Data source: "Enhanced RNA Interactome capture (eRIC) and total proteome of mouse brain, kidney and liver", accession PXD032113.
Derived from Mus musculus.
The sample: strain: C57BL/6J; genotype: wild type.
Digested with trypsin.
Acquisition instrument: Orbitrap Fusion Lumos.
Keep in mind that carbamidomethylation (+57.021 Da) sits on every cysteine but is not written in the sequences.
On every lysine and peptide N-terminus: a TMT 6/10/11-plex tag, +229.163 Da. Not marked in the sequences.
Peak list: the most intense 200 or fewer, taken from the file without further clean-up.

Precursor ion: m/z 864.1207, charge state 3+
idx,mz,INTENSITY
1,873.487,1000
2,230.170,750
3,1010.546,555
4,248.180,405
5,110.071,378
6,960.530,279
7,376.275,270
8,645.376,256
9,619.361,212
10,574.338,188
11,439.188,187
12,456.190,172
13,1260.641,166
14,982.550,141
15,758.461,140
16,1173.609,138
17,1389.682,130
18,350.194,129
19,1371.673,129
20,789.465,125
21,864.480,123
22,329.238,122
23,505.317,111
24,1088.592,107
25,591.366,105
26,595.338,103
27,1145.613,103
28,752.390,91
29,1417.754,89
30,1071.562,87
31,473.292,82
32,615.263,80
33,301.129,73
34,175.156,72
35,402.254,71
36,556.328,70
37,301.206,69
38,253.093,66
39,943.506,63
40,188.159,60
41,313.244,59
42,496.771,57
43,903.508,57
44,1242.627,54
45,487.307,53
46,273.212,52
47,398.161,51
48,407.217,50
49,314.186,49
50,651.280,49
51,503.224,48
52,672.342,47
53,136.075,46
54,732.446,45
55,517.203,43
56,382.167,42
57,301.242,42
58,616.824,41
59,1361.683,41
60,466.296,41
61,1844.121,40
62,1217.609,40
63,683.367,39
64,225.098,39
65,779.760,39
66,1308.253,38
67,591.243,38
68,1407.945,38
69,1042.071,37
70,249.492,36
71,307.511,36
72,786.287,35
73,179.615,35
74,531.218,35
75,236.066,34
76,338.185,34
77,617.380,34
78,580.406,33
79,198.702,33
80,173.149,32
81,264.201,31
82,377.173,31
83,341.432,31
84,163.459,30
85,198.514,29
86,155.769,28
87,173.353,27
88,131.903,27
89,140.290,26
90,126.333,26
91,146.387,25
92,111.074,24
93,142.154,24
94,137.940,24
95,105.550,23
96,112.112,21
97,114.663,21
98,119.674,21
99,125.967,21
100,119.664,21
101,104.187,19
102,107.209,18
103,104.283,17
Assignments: 110.071 -> Imm-H, 111.074 -> Imm-H isotope, 136.075 -> Imm-Y, 225.098 -> DH-CO internal, 230.170 -> whole tag, 253.093 -> DH internal, 273.212 -> a(1), 301.129 -> HY internal, 301.206 -> b(1), 376.275 -> y(1), 402.254 -> b(2), 473.292 -> b(3), 487.307 -> y(2)-H2O, 496.771 -> b(8)-H2O^2, 505.317 -> y(2), 517.203 -> HYSE internal, 556.328 -> b(4)-H2O, 574.338 -> b(4), 617.380 -> a(5), 619.361 -> y(3), 645.376 -> b(5), 732.446 -> y(4), 758.461 -> b(6), 789.465 -> y(5), 873.487 -> b(7), 903.508 -> y(6), 943.506 -> y(7)-NH3, 960.530 -> y(7), 982.550 -> a(8), 1010.546 -> b(8), 1071.562 -> y(8)-NH3, 1088.592 -> y(8), 1145.613 -> a(9), 1173.609 -> b(9), 1242.627 -> b(10)-H2O, 1260.641 -> b(10), 1361.683 -> a(11), 1371.673 -> b(11)-H2O, 1389.682 -> b(11), 1417.754 -> y(11)
Best hit: ATATALDHYSELQGNGLNEK, probability 99%
PTMs: only the fixed ones; Chemical formula: C106[13C]8H182N28[15N]2O38; Theoretical neutral mass: 2589.3440 Da; Observed mass: 2589.340 Da